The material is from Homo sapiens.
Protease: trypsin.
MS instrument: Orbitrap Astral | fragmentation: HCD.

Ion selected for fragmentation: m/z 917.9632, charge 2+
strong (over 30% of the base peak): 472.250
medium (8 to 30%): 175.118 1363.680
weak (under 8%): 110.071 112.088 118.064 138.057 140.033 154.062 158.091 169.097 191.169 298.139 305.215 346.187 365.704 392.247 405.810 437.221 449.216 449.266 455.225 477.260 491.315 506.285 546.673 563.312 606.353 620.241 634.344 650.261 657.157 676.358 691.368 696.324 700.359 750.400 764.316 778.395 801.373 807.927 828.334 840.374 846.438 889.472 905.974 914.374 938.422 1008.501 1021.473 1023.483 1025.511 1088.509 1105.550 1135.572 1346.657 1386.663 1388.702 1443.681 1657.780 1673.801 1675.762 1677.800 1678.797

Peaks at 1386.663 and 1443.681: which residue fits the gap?
The match is glycine (G): gap 57.018, residue mass 57.021.

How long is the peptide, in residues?
Peptide length = 17 residues.

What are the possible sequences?
[TMTpro]-SGGGAGSNGSVLDPAER [99%]

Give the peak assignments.
472.250 -> y(4); 1363.680 -> b(13); 175.118 -> y(1); 455.225 -> y(4)-NH3; 298.139 -> int PAE; 112.088 -> immonium R-NH3; 169.097 -> int PA; 634.344 -> b(5); 700.359 -> y(6); 158.091 -> y(1)-NH3; 305.215 -> whole tag; 778.395 -> b(7); 1346.657 -> b(13)-NH3; 392.247 -> b(1); 691.368 -> b(6); 1135.572 -> b(11); 506.285 -> b(3); 449.266 -> b(2); 1443.681 -> y(16); 563.312 -> b(4); 750.400 -> a(7); 606.353 -> a(5); 1386.663 -> y(15)

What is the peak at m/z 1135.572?
m/z 1135.572: b(11), the first 11 residues (SGGGAGSNGSV), charge 1+.

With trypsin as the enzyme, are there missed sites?
The peptide contains none.